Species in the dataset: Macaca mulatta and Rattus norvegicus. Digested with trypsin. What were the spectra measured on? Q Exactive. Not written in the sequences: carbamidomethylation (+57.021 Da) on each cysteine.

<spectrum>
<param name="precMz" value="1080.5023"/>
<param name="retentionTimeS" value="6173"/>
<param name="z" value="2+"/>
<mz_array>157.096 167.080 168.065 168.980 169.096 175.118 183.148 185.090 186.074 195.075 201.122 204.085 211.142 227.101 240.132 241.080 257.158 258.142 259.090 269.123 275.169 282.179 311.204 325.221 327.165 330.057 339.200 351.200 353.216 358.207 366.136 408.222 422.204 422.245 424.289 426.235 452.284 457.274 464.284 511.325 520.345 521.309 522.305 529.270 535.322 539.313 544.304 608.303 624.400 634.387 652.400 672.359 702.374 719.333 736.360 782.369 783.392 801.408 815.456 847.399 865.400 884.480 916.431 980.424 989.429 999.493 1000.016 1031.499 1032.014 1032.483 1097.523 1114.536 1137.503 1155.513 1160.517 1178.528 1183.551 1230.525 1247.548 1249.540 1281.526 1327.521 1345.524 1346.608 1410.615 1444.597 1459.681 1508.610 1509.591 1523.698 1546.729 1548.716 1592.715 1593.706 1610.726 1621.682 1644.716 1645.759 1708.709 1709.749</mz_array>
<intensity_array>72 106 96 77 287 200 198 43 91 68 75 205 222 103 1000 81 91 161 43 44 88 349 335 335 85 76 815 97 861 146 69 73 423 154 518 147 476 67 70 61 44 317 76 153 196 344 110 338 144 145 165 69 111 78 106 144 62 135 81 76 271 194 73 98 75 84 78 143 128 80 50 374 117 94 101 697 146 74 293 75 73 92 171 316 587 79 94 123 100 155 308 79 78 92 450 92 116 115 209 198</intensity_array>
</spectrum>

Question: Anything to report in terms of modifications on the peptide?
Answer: Affirmative: phosphorylation on S9 and oxidation on M17.

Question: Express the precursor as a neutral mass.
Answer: 2158.990 Da, where the mass equals 2 times (m/z − 1.00728).

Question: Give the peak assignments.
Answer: 169.096 PA internal; 183.148 a2; 201.122 SL internal; 211.142 b2; 240.132 PAA internal; 257.158 y2-H2O; 258.142 y2-NH3; 275.169 y2; 282.179 b3; 325.221 a4; 339.200 PAAV internal; 353.216 b4; 358.207 y3-CH4SO; 422.204 y3; 424.289 a5; 426.235 PAAVS internal; 452.284 b5; 457.274 y4-CH4SO; 521.309 b6-H2O; 539.313 b6; 544.304 y5-CH4SO; 608.303 y5; 624.400 a7; 634.387 b7-H2O; 652.400 b7; 672.359 y6-CH4SO; 719.333 y6-NH3; 736.360 y6; 801.408 y7-CH4SO; 815.456 b8; 847.399 y7-H2O; 865.400 y7; 884.480 b9-H3PO4; 916.431 y8-CH4SO; 980.424 y8; 1031.499 precursor-H3PO4²⁺; 1114.536 y10-CH4SO; 1160.517 y10-H2O; 1178.528 y10; 1247.548 y11-H3PO4; 1281.526 y11-CH4SO; 1327.521 y11-H2O; 1345.524 y11; 1410.615 y12-H3PO4; 1444.597 y12-CH4SO; 1523.698 y13-H3PO4; 1610.726 y14-H3PO4; 1621.682 y13; 1708.709 y14

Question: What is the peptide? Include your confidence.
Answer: LPAAVSLYS[Phospho]PTDEQSVM[Oxidation]QK [secure, 99%]

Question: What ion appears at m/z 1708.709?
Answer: m/z: 1708.709 | Ion: y14 | Description: the last 14 residues (SLYSPTDEQSVMQK), charge 1+

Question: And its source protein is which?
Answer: Protein piccolo (Pclo, Q9JKS6, Rattus norvegicus), residues 1833 to 1851.

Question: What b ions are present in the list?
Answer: b2, b3, b4, b5, b6, b7 and b8.